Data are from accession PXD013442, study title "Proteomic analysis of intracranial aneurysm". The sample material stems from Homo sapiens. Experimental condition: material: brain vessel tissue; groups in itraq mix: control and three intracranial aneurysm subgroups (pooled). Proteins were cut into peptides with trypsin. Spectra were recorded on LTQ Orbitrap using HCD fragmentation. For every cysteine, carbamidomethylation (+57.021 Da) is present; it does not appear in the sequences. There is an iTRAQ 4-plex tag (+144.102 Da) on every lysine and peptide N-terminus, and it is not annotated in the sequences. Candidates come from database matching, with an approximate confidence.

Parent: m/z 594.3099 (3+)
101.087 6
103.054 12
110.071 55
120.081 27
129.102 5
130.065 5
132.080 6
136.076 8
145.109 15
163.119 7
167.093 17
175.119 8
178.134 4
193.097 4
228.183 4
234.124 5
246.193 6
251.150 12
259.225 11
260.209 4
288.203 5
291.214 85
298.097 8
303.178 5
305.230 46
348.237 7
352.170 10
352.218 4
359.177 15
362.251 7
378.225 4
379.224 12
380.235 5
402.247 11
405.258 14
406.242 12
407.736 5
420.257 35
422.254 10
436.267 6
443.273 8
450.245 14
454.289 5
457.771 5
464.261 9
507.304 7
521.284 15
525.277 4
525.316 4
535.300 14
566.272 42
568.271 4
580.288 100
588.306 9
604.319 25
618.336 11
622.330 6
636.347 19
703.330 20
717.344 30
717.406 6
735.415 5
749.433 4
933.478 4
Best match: none found
Observed mass: 1779.908 Da